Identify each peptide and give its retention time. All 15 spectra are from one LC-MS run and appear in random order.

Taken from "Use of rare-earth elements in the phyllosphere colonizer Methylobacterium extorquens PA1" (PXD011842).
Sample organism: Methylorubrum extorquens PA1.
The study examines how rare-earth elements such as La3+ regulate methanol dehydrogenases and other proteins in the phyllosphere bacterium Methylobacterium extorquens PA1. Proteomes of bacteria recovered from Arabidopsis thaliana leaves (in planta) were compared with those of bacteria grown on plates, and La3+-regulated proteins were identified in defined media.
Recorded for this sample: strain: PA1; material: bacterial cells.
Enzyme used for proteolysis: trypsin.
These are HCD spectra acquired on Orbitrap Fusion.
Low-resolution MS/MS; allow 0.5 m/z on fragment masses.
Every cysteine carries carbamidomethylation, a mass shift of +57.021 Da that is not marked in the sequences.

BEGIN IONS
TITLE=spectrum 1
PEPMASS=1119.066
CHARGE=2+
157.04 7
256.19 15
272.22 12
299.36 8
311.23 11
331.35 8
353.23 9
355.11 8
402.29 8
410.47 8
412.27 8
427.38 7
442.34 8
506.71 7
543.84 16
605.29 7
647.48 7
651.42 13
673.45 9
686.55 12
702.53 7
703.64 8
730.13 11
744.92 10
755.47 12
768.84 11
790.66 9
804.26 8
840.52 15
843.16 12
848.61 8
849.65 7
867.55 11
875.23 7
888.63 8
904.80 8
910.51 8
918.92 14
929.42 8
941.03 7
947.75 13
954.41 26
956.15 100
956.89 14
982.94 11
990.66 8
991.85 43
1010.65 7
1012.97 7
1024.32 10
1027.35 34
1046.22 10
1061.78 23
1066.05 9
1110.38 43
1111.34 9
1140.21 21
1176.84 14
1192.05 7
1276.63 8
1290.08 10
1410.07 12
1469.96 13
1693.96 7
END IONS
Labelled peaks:
a4: 299.36
y3: 331.35
y7: 702.53
b16 2+: 804.26
y16 2+: 843.16
b18 2+: 918.92
b19 2+: 954.41
y18 2+: 956.15
y19-H2O 2+: 982.94
y19 2+: 991.85
b20 2+: 1010.65
y20 2+: 1027.35
b21 2+: 1046.22
y10 or b11: 1061.78
precursor-H2O 2+: 1110.38
y11: 1176.84
y14: 1469.96
Leading candidate: LAAAPEQSGHVDLMDAQTALAK
Match confidence: 99%
Other candidates: nothing close
Retention time: 59.1 min

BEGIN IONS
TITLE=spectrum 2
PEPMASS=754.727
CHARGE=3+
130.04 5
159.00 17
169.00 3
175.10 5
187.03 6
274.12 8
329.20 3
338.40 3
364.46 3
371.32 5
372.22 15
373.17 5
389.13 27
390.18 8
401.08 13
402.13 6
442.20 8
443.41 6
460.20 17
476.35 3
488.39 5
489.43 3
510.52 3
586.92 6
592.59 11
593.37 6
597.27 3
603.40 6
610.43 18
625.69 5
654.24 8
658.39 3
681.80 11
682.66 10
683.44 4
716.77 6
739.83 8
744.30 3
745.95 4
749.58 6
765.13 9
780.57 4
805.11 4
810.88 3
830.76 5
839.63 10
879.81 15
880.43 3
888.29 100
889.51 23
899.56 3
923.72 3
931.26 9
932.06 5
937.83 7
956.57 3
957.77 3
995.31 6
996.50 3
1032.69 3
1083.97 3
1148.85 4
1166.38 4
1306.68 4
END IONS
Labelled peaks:
imm. W: 159.00
y1: 175.10
b3: 389.13
b3 isotope: 390.18
y4: 442.20
a4: 460.20
y18 3+: 592.59
y6: 610.43
y17 2+: 839.63
y18 2+: 888.29
b8: 899.56
b9: 956.57
y13: 1306.68
Leading candidate: WSDVPAENGNAQALKAPAPAVR
Match confidence: 99%
Other candidates: nothing close
Retention time: 51.0 min

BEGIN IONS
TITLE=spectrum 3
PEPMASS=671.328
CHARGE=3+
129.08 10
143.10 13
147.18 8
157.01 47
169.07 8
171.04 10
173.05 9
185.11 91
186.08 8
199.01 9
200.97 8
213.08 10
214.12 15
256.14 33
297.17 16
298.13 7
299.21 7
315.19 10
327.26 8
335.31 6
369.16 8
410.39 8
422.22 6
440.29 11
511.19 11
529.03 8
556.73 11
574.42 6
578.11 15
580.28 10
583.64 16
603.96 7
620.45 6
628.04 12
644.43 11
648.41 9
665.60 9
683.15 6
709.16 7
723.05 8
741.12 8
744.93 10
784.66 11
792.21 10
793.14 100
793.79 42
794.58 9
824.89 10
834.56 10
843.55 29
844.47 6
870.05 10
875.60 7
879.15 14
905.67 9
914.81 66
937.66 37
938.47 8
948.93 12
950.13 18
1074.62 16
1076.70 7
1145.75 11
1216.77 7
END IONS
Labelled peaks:
y1: 147.18
a2: 157.01
b2: 185.11
b3: 256.14
b4: 327.26
y3: 335.31
b5-H2O: 410.39
b13-H2O 2+: 578.11
y12 2+: 644.43
precursor-H2O 3+: 665.60
y13 2+: 709.16
y15 2+: 793.14
y16-H2O 2+: 834.56
y16 2+: 843.55
y17-H2O 2+: 870.05
y17 2+: 879.15
y18-H2O 2+: 905.67
y18 2+: 914.81
y8: 937.66
y19 2+: 950.13
y9: 1074.62
y10: 1145.75
y11: 1216.77
Leading candidate: IAAATPAEAAAHPTWSMGMK
Match confidence: 99%
Other candidates: nothing close
Retention time: 55.4 min

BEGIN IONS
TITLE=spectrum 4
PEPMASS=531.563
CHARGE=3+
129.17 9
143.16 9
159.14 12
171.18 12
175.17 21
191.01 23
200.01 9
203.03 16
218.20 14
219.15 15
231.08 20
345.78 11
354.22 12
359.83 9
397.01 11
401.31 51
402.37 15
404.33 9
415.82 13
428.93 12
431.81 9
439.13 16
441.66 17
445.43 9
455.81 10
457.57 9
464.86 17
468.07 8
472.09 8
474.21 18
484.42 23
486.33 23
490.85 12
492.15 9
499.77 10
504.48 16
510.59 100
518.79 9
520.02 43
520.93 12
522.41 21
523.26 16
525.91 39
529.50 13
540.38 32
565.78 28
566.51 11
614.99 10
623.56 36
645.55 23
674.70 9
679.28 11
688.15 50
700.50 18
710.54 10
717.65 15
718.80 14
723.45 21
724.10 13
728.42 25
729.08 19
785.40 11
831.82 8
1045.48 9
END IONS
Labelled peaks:
imm. W: 159.14
y1: 175.17
a2: 191.01
b2: 219.15
y3: 401.31
y3 isotope: 402.37
precursor-H2O 3+: 525.91
y9 2+: 565.78
y10 2+: 623.56
b11 2+: 645.55
y11 2+: 688.15
y12 2+: 723.45
Leading candidate: M(ox)AEDAWNSRDPER
Match confidence: 99%
Other candidates: nothing close
Retention time: 24.7 min

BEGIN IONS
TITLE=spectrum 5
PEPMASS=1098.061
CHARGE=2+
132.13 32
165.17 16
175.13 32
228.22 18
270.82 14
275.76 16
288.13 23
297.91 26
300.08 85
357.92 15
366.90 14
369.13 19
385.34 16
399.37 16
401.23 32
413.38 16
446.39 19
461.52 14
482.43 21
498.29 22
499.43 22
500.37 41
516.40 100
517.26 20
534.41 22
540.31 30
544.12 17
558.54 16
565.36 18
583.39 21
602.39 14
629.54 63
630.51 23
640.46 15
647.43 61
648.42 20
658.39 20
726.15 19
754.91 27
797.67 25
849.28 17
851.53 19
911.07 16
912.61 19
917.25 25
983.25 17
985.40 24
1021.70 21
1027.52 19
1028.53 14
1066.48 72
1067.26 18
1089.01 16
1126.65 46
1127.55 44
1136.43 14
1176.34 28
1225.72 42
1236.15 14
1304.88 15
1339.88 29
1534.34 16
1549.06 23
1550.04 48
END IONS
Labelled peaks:
y1: 175.13
b3: 300.08
a4: 385.34
b4: 413.38
b5-H2O: 482.43
b5: 500.37
b6-H2O: 629.54
b6-H2O isotope: 630.51
b6: 647.43
b6 isotope: 648.42
y6: 797.67
y7: 912.61
y8: 1027.52
y8 isotope: 1028.53
precursor-H2O 2+: 1089.01
y9: 1126.65
y10: 1225.72
y13: 1549.06
Leading candidate: ALDLSM(ox)PILVVDDYQTMVR
Match confidence: 99%
Other candidates: nothing close
Retention time: 99.6 min

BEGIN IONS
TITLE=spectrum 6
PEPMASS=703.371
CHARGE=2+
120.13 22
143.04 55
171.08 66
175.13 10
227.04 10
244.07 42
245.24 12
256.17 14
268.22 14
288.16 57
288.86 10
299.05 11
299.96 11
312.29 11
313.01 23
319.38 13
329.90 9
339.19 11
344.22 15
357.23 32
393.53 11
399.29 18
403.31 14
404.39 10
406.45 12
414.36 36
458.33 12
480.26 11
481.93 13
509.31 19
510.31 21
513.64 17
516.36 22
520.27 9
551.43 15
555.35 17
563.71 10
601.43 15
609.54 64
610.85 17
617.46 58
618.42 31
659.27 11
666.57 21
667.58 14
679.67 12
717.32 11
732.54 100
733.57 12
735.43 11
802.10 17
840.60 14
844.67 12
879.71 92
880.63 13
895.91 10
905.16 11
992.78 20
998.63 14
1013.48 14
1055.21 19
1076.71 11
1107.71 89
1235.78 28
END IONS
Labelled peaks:
imm. F: 120.13
a2: 143.04
b2: 171.08
y1: 175.13
y2: 288.16
y3: 403.31
b4: 414.36
b5-H2O: 509.31
b5-NH3: 510.31
y4: 516.36
y10-H2O 2+: 609.54
y5: 617.46
y5 isotope: 618.42
y6: 732.54
y6 isotope: 733.57
y7: 879.71
y7 isotope: 880.63
y8: 992.78
y9: 1107.71
y10: 1235.78
Leading candidate: AVQDLFDTIDLR
Match confidence: 99%
Other candidates: nothing close
Retention time: 89.1 min

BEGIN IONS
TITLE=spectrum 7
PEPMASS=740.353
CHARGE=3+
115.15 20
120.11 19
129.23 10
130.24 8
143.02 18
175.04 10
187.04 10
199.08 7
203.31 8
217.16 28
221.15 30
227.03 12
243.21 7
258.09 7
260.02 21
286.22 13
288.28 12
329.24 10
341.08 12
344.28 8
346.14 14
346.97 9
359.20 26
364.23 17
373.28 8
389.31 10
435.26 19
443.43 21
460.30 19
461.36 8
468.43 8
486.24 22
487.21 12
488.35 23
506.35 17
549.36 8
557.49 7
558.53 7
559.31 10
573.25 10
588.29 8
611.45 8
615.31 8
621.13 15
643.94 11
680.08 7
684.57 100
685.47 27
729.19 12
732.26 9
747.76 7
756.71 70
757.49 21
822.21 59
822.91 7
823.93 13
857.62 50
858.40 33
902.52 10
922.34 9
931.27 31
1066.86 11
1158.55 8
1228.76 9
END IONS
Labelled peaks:
a2: 115.15
imm. F: 120.11
b2: 143.02
y2-NH3: 243.21
b3: 258.09
y2: 260.02
b4-H2O: 341.08
b4: 359.20
y3: 389.31
y4-H2O: 468.43
y4: 486.24
b5: 506.35
y5: 557.49
b6-H2O: 559.31
y18 3+: 621.13
y13 2+: 684.57
b15 2+: 732.26
y15 2+: 756.71
y16 2+: 822.21
b17-H2O 2+: 822.91
y17 2+: 857.62
y18 2+: 931.27
Leading candidate: AADTFAMGSPGFGHDLSAPELK
Match confidence: 99%
Other candidates: nothing close
Retention time: 70.5 min

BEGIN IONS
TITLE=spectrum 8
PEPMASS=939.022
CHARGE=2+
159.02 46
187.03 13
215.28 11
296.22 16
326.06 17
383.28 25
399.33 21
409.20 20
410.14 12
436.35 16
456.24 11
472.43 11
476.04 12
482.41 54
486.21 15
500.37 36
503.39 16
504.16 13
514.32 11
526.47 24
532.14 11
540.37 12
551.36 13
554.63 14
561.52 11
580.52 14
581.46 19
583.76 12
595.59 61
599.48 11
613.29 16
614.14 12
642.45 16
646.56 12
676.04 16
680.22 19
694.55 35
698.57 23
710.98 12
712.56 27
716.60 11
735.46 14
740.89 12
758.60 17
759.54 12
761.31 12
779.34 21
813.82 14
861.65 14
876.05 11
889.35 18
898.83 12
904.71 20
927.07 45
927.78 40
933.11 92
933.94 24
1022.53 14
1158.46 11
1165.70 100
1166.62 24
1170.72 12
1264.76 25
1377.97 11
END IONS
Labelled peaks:
imm. W: 159.02
b3: 399.33
y4: 436.35
a4: 472.43
b4-H2O: 482.41
b4: 500.37
y5-H2O: 581.46
b5-H2O: 595.59
y5: 599.48
b6-H2O: 694.55
b6: 712.56
y11: 1165.70
y11 isotope: 1166.62
y12: 1264.76
y13: 1377.97
Leading candidate: VLWTIVPADGLLYGFGR
Match confidence: 99%
Other candidates: nothing close
Retention time: 107.9 min

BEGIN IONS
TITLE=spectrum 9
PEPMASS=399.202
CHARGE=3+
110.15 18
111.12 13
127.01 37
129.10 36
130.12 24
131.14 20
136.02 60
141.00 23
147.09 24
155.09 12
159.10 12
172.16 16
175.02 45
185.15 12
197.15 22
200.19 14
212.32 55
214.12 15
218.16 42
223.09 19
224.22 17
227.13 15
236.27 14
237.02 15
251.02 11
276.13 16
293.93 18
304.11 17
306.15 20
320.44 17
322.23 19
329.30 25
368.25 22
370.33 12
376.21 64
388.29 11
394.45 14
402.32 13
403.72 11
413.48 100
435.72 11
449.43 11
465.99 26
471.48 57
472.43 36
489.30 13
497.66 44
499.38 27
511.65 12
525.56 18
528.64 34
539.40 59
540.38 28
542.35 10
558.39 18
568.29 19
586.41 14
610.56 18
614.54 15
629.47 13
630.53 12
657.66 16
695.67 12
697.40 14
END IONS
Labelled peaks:
y1-H2O: 129.10
imm. Y: 136.02
y1: 147.09
b2-NH3: 197.15
y2-H2O: 200.19
b2: 214.12
y2: 218.16
b6 2+: 293.93
b7 2+: 329.30
b4: 368.25
y4: 376.21
b11 2+: 525.56
y5: 539.40
y5 isotope: 540.38
b6-H2O: 568.29
y7: 697.40
Leading candidate: GRPGMSAYSAAK
Match confidence: 99%
Other candidates: nothing close
Retention time: 15.7 min

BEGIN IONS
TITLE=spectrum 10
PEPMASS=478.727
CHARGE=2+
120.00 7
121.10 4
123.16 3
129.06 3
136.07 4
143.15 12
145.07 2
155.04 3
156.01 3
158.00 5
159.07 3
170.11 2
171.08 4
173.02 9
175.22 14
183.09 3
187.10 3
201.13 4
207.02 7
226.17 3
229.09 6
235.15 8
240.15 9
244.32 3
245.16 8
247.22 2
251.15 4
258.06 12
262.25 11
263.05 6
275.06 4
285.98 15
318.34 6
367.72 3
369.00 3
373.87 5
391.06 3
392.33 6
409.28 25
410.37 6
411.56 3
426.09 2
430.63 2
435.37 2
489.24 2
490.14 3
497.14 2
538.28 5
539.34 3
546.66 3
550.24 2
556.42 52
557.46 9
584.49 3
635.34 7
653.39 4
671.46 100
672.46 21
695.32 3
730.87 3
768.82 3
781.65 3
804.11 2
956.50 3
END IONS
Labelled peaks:
a2: 145.07
b2-H2O: 155.04
b2: 173.02
y1: 175.22
y2-H2O: 244.32
y2: 262.25
y3-NH3: 392.33
y3: 409.28
y3 isotope: 410.37
y4-H2O: 538.28
y4: 556.42
y4 isotope: 557.46
y5-H2O: 653.39
y5: 671.46
y5 isotope: 672.46
b6: 695.32
Leading candidate: DGIDFFSR
Match confidence: 99%
Other candidates: nothing close
Retention time: 72.8 min

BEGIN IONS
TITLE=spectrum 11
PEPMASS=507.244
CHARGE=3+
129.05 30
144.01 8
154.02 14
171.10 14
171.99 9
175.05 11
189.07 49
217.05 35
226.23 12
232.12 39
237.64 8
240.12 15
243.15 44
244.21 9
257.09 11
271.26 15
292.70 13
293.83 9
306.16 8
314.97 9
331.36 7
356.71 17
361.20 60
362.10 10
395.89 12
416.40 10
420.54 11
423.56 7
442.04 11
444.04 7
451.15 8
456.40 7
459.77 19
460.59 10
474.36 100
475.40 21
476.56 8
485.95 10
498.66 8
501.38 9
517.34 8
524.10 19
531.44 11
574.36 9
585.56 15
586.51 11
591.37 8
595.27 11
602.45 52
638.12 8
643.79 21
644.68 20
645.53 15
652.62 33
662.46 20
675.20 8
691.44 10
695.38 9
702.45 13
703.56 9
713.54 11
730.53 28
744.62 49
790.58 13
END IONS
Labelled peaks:
y1: 175.05
a2: 189.07
b2: 217.05
y2: 232.12
y3: 361.20
y3 isotope: 362.10
b7 2+: 395.89
y4-H2O: 456.40
b8 2+: 459.77
y4: 474.36
y4 isotope: 475.40
b9 2+: 524.10
y5: 602.45
y11 2+: 652.62
b6: 662.46
y6: 730.53
b7: 790.58
Leading candidate: SEDKAMQQQIEGR
Match confidence: 99%
Other candidates: nothing close
Retention time: 22.5 min

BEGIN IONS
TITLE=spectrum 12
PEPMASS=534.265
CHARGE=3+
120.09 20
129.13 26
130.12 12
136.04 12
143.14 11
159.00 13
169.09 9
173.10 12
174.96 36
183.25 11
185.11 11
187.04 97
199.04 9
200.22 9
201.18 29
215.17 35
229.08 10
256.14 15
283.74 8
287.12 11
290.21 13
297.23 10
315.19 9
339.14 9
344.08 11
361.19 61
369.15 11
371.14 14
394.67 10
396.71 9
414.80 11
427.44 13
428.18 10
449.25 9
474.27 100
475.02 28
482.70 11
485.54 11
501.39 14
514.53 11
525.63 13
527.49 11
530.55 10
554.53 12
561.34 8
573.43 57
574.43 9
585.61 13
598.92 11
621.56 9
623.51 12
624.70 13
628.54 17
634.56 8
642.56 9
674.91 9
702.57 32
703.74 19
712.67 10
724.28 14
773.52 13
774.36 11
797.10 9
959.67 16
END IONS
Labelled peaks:
y1: 174.96
a2: 187.04
b2: 215.17
y2: 290.21
y3: 361.19
b8 2+: 414.80
y4: 474.27
y5: 573.43
y5 isotope: 574.43
b6: 642.56
y6: 702.57
y6 isotope: 703.74
y7: 773.52
y9: 959.67
Leading candidate: DVAENLGEAEVLADR
Match confidence: 99%
Other candidates: nothing close
Retention time: 70.2 min

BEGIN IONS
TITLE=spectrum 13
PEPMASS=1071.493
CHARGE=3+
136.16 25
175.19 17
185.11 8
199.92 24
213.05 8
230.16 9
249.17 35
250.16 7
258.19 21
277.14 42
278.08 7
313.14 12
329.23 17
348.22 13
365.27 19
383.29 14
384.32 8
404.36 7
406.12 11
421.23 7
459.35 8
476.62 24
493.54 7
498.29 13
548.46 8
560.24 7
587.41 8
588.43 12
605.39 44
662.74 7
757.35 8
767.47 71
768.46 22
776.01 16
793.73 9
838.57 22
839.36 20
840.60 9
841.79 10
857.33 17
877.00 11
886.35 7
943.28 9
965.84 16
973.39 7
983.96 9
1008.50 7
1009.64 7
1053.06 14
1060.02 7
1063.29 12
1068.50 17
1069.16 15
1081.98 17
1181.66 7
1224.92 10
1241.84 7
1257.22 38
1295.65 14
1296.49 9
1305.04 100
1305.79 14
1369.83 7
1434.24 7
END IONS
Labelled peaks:
imm. Y: 136.16
y1: 175.19
a2: 249.17
b2: 277.14
b3: 348.22
y3-H2O: 365.27
y3: 383.29
b4-NH3: 459.35
y4: 498.29
y11 2+: 548.46
b5-H2O: 587.41
b5-NH3: 588.43
b5: 605.39
y15 2+: 757.35
y7: 767.47
y7 isotope: 768.46
y8: 838.57
b16-H2O 2+: 877.00
y10: 1008.50
y20 2+: 1053.06
y21 2+: 1081.98
y13: 1295.65
y13 isotope: 1296.49
y25 2+: 1305.04
Leading candidate: YLAQEPDFSGFETTLAFAESGLAPGDDAHR
Match confidence: 90%
Other candidates: nothing close
Retention time: 104.1 min

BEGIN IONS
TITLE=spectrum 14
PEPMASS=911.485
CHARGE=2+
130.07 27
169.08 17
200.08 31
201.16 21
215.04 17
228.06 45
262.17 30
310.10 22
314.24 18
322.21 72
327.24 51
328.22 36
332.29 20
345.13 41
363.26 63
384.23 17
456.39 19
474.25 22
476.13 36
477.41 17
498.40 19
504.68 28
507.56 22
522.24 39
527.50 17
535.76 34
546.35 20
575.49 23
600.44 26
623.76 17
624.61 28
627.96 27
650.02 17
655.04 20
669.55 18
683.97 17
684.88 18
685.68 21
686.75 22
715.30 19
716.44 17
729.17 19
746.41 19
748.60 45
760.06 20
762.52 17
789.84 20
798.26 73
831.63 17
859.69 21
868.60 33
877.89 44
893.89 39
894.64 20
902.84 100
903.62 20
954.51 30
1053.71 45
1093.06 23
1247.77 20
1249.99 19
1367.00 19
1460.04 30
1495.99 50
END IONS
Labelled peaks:
y1-NH3: 130.07
a2: 200.08
b2: 228.06
y2: 262.17
b3-NH3: 310.10
b3: 327.24
y3: 363.26
b4: 456.39
y4: 476.13
y9 2+: 527.50
y5: 575.49
y12 2+: 683.97
y13 2+: 748.60
y14 2+: 798.26
b8: 868.60
precursor-H2O 2+: 902.84
y8: 954.51
y9: 1053.71
b11: 1247.77
y12: 1367.00
b13: 1460.04
y13: 1495.99
Leading candidate: NLVEGQKVSYEVLTDK
Match confidence: 99%
Other candidates: nothing close
Retention time: 52.3 min

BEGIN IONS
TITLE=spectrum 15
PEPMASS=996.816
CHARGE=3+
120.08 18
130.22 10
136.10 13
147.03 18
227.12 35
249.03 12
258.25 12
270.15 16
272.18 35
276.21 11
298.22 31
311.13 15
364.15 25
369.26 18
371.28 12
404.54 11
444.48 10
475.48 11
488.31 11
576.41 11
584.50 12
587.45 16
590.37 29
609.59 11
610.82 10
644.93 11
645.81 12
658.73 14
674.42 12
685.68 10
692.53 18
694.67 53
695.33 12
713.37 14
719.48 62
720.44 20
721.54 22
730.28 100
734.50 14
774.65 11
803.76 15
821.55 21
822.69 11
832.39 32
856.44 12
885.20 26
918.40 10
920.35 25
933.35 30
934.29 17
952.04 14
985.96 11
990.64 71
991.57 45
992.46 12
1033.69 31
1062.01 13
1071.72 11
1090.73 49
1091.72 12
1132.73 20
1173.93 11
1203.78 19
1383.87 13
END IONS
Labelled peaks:
imm. F: 120.08
imm. Y: 136.10
y1: 147.03
y2-H2O: 258.25
b3: 270.15
y2: 276.21
a4: 371.28
y3: 404.54
y4: 475.48
b6: 584.50
y5: 590.37
y12 2+: 692.53
b13 2+: 694.67
y6: 719.48
y6 isotope: 720.44
b14 2+: 730.28
b15 2+: 803.76
y7: 832.39
b16 2+: 885.20
y8: 933.35
y8 isotope: 934.29
y9: 990.64
y9 isotope: 991.57
b10: 1090.73
b10 isotope: 1091.72
y12: 1383.87
Leading candidate: GLVEGKYDDLPEAAFYMVGTIEDAQEK
Match confidence: 99%
Other candidates: nothing close
Retention time: 103.2 min